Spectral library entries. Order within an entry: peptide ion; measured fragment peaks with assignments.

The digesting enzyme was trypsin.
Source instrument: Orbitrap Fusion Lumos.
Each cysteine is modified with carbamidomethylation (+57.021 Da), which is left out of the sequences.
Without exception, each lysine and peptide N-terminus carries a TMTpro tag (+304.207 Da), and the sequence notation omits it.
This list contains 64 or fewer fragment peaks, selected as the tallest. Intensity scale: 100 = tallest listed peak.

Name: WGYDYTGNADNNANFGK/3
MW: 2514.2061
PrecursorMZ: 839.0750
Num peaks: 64
226.810 2
226.825 21
230.170 4
243.107 2 int. GNA
283.102 2
300.130 2 int. NNA
305.214 6 tag ion
344.119 2 int. DNN
380.119 2
388.288 4
398.131 3
414.278 3
415.155 3 int. NADN
442.273 16
451.320 13 y1
459.181 2
463.299 2 a1
485.315 3
489.280 4
491.294 7 b1
507.340 4
508.341 39 y2
513.309 28
536.757 2
545.761 3
548.314 3 b2
565.266 3
566.186 2
598.398 6
626.394 57
654.407 2
655.410 20 y3
665.395 2
666.311 4
666.813 4
683.385 2 a3
711.377 7 b3
711.481 13
738.493 4
739.478 100
745.403 2
752.426 6 y4-NH3
768.443 2
769.453 16 y4
798.980 2
810.549 8
824.393 4
825.400 5
826.404 30 b4
865.376 2
961.474 4 a5
987.452 2
988.464 3
989.468 16 b5
1072.503 2 b6-H2O
1089.510 3
1090.514 8 b6
1147.536 5 b7
1177.617 2
1183.606 2 y8
1233.575 2
1261.576 8 b8
1332.612 3 b9
1447.640 4 b10
Certainty: secure

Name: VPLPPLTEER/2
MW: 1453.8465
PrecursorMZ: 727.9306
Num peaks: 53
175.119 7 y1
226.822 9
230.170 1
233.180 2
304.161 10 y2
304.230 2
305.214 13 tag ion
308.197 3 int. PLP
356.240 2
358.187 2
375.284 1
376.288 27 a1
391.233 1
403.279 3
404.283 67 b1
406.261 1
409.243 2 int. PPLT
421.224 4 y7(2+)
456.247 1
501.336 2 b2
518.333 1 int. PLPPL
534.250 1 y4
538.283 2 int. PPLTE
586.424 4 a3
614.419 18 b3
667.327 4 int. PPLTEE
684.354 2
685.340 2
718.924 2 precursor-H2O(2+)
744.386 3 y6
748.423 1
781.408 5
823.429 2 y7-H2O
824.413 12 y7-NH3
841.439 22 y7
877.465 2
954.521 2 y8
1007.551 2
1033.565 1 y9-H2O
1034.551 3 y9-NH3
1049.527 2
1051.576 100 y9
1150.649 3
1151.686 1 b8
1222.680 4
1276.694 7
1279.703 3
1282.709 2
1293.717 48
1297.723 28
1299.740 12
1321.709 3
1325.713 2
Certainty: secure

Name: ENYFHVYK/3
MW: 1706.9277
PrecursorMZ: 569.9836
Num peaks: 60
110.071 91 H immonium
120.080 34 F immonium
209.139 9 int. HV-CO
226.813 16
226.829 20
230.169 11
233.183 3
237.134 10 int. HV
243.406 4
285.133 4 int. FH
292.367 3
305.160 7
305.214 17 tag ion
323.224 4
356.184 3
388.286 3
406.265 6 a1
425.759 10 y4(2+)
433.273 5
434.258 13 b1
451.319 51 y1
484.251 10
498.248 27 b5(2+)
505.330 5
538.320 17
547.781 5 b6(2+)
548.298 64 b2
561.831 9
564.402 5
614.383 100 y2
619.374 10
640.333 3
649.243 3
683.369 23 a3
693.867 3
711.362 84 b3
713.449 43 y3
732.461 5
735.413 4
774.401 9
776.411 4
819.487 7
830.434 26 a4
841.396 5 b4-NH3
850.508 11 y4
858.430 86 b4
863.458 5
962.510 9
978.516 6
979.529 70
982.539 11
983.538 35
985.547 54
995.495 7 b5
1007.521 7
1010.544 3
1011.534 5
1013.542 4
1398.693 4
1399.708 4
Certainty: secure

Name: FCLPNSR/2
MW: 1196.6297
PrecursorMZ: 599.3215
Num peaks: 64
201.086 2
212.103 5
226.822 19
230.169 6
233.180 3
255.145 2
262.151 3 y2
288.202 12
299.134 4 int. PNS
305.214 7 tag ion
306.660 2
323.227 3
325.186 1 int. LPN
326.165 2
326.187 2
359.167 4 y3-NH3
388.286 2
396.187 1
413.213 4
424.287 4 a1
439.193 6
451.319 5
452.282 9 b1
456.219 21 y4-NH3
473.246 11 y4
476.307 3
477.311 4
489.333 3
519.345 4
542.284 3
584.318 3 a2
586.330 8 y5
590.315 3 precursor-H2O(2+)
590.378 4
612.314 24 b2
634.391 2
639.397 2
662.370 2
697.401 8 a3
717.452 2
725.397 21 b3
729.332 2 y6-NH3
746.360 7 y6
799.497 2
817.486 4
818.490 6
818.991 8
841.476 6
842.477 12
843.476 13
893.430 5
936.492 2 b5
947.439 2
950.450 2
951.516 2
965.466 7
968.466 6
1019.474 11
1025.490 12
1036.498 86
1040.505 33
1042.517 100
1071.513 8
1186.336 2
Certainty: probable

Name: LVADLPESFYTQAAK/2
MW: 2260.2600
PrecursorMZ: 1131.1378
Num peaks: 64
226.817 33
226.833 6
227.103 3 int. PE
230.170 8
233.180 7
305.214 16 tag ion
314.134 4 int. PES
388.290 5
390.304 15 a1
418.298 64 b1
443.195 3
451.320 44 y1
489.371 4 a2
517.367 37 b2
522.357 31 y2
588.404 19 b3
593.394 34 y3
605.431 3
624.266 2 int. PESFY
703.430 100 b4
721.452 12 y4
745.246 3
788.518 10 a5
815.509 4
816.514 60 b5
822.503 19 y5
853.364 3
913.564 3 b6
985.566 9 y6
986.562 9 y6+i
1042.612 6 b7
1043.612 6 b7+i
1101.646 3
1111.629 3 b8-H2O
1122.634 6 precursor-NH3(2+)
1202.664 4
1219.665 7 y8
1220.670 8 y8+i
1249.718 3
1259.704 6
1276.712 3 b9
1277.717 4 b9+i
1285.619 4
1398.708 3
1428.741 5 y10-NH3
1439.770 4 b10
1440.774 7 b10+i
1445.757 23 y10
1446.761 36 y10+i
1541.833 3
1542.844 3
1558.849 9 y11
1559.843 14 y11+i
1651.842 3 b12-NH3
1669.874 2
1674.882 6
1745.910 5
1811.940 4
1844.973 7
2033.106 3
2100.145 2
2101.135 19
2105.142 8
2107.144 9
Certainty: secure